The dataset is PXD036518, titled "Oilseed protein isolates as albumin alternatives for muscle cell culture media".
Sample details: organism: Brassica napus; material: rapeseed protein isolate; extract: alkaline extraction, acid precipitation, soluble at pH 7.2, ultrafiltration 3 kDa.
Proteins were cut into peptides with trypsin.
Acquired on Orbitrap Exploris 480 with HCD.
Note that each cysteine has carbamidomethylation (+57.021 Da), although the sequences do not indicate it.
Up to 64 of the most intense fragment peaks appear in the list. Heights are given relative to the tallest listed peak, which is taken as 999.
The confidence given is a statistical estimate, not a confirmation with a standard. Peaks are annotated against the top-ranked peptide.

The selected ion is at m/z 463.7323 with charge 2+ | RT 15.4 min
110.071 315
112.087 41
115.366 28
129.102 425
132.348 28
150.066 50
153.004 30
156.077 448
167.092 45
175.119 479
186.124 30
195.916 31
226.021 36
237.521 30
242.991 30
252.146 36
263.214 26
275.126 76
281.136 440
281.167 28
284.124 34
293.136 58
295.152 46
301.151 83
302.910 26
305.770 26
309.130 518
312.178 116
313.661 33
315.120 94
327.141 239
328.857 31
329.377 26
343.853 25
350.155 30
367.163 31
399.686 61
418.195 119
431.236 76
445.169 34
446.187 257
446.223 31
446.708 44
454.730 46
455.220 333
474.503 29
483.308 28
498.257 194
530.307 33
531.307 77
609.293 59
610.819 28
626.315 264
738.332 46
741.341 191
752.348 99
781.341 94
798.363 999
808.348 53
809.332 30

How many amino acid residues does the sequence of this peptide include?
The peptide has 7 residues.

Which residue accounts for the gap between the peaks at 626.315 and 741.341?
Gap: 115.026 | Match: aspartate (D) | Residue mass: 115.027

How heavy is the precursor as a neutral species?
That works out to 925.450 Da: (m/z − 1.00728) × 2.

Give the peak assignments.
110.071 immonium H
112.087 immonium R-NH3
175.119 y1
186.124 b2
284.124 b3-NH3
295.152 y2-NH3
301.151 b3
312.178 y2
313.661 y4^2+
399.686 y6^2+
454.730 precursor-H2O^2+
455.220 precursor-NH3^2+
498.257 y3
609.293 y4-NH3
626.315 y4
741.341 y5
752.348 b6
781.341 y6-NH3
798.363 y6

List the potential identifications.
KGDQWHR
Probability: 0.99
Next best: none

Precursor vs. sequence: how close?
The error is -1.9 ppm relative to the theoretical m/z of 463.7332.

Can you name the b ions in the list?
b2, b3 and b6.